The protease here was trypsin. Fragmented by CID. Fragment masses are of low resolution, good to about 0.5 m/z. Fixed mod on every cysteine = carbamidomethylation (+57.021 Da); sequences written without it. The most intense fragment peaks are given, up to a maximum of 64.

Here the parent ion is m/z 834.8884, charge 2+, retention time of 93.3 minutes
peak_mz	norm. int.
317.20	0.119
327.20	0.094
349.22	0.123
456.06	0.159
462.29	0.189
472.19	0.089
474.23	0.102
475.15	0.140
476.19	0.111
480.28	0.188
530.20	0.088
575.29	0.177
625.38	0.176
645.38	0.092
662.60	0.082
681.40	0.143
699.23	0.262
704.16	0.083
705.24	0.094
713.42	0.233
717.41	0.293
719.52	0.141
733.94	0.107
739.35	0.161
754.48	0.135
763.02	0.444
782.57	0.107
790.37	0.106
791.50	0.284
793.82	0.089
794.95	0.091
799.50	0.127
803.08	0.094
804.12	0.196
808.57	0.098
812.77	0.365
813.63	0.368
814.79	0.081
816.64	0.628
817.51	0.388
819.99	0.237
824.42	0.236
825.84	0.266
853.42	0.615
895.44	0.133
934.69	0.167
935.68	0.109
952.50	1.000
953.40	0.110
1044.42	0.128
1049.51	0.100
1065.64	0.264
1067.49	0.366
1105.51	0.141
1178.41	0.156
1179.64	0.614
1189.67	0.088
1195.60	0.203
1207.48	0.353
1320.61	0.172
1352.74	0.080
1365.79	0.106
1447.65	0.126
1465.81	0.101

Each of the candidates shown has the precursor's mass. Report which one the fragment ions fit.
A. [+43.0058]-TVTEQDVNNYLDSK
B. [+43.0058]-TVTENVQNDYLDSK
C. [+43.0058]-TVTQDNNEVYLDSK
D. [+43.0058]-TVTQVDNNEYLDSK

A, i.e. [+43.0058]-TVTEQDVNNYLDSK.

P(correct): 0.85
Peak assignments: 317.20 (a3) | 327.20 (b3-H2O) | 349.22 (y3) | 462.29 (y4) | 474.23 (b4) | 625.38 (y5) | 699.23 (b6-H2O) | 713.42 (y12++) | 717.41 (b6) | 739.35 (y6) | 763.02 (y13++) | 825.84 (precursor-H2O++) | 853.42 (y7) | 952.50 (y8) | 953.40 (y8 iso1) | 1044.42 (b9) | 1049.51 (y9-H2O) | 1067.49 (y9) | 1195.60 (y10) | 1207.48 (b10) | 1320.61 (b11)